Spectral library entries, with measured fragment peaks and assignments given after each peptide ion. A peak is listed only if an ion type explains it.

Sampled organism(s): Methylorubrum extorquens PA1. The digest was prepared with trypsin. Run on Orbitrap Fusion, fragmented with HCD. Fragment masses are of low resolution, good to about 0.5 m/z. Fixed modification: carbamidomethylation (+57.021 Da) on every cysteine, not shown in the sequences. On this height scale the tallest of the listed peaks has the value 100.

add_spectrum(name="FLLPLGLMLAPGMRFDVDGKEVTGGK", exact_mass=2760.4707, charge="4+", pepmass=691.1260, mz=[120.1,233.2,261.1,362.3,374.3,388.3,461.3,565.2,590.3,670.2,727.0,775.6,797.1,847.2,882.7,939.1,989.4,1004.8,1061.4,1069.5,1090.0,1146.3], h=[19,68,82,9,14,24,7,23,5,26,30,16,100,82,76,51,7,62,12,4,73,17], ann=["Imm-F","a2","y3 or b2","y4","b3","y8^2","y5","y16^3","y6","y19^3","y21^3","y8","y23^3","y16^2","y17^2","y18^2","y10","y19^2","y20^2","b10","y21^2","y22^2"])
Confidence: secure, 99%

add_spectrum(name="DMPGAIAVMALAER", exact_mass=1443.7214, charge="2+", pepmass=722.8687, mz=[175.2,219.1,304.2,375.2,454.3,471.3,472.2,557.3,559.4,560.4,585.4,599.8,673.4,690.4,691.3,789.5,790.7,860.5,861.5,973.6,974.6,1044.7,1045.8,1101.6,1102.7,1198.7,1199.8], h=[12,19,5,3,6,3,19,4,28,3,4,58,5,63,11,57,12,100,36,27,7,16,4,22,6,7,5], ann=["y1","a2","y2","y3","b5-H2O","y4-NH3","b5","a6","y5","y5 iso1","b6","y12^2","y6-NH3","y6","y6 iso1","y7","y7 iso1","y8","y8 iso1","y9","y9 iso1","y10","y10 iso1","y11","y11 iso1","y12","y12 iso1"])
Confidence: secure, 99%